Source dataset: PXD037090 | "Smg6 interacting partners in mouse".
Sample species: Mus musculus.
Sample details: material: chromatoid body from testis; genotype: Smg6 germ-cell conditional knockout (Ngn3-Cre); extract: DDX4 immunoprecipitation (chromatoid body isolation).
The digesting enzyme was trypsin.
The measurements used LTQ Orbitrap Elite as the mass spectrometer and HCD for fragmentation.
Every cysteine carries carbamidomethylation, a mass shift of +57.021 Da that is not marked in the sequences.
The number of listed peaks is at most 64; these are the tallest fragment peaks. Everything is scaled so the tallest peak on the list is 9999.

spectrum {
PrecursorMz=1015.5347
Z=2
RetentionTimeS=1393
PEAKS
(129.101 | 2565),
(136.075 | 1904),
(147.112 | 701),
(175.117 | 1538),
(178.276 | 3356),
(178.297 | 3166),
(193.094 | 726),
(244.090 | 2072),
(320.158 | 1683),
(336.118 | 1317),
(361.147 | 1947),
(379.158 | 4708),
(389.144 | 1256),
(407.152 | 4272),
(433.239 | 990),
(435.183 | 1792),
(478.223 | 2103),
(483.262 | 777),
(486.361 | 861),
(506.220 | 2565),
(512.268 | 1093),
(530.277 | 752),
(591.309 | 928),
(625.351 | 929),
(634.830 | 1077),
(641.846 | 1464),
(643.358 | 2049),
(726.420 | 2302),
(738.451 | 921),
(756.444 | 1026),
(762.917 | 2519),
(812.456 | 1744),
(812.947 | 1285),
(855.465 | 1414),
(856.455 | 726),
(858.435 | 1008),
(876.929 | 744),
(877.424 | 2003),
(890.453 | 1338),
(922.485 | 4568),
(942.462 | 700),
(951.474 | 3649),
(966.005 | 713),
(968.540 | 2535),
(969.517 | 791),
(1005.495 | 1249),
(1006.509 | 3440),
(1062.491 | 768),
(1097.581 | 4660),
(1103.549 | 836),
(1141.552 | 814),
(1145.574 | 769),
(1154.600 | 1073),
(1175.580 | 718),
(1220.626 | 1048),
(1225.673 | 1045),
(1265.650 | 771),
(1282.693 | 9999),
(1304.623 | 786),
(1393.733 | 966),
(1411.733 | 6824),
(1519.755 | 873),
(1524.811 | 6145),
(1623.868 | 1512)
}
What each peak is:
y1-H2O 129.101
Y immonium 136.075
y1 147.112
b3 244.090
int GYV 320.158
int DGY 336.118
a4 379.158
b4-H2O 389.144
b4 407.152
int GYVL 433.239
int DGYV 435.183
a5 478.223
b5 506.220
y10²⁺ 641.846
y5 726.420
y12²⁺ 762.917
y13²⁺ 812.456
y6 855.465
y15²⁺ 922.485
b16²⁺ 942.462
y7 968.540
p-H2O²⁺ 1006.509
b10 1062.491
y8 1097.581
b11 1175.580
y9 1225.673
y10-NH3 1265.650
y10 1282.693
b12 1304.623
y11-H2O 1393.733
y11 1411.733
y12 1524.811
y13 1623.868
Candidate peptides: {"ADGYVLEGKELEFYLRK": "99%"}
Modified residues: none | Monoisotopic mass: 2029.0520 Da | Share of listed intensity explained: 67% | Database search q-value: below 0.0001 | Protein: Small ribosomal subunit protein eS8 (Rps8, P62242)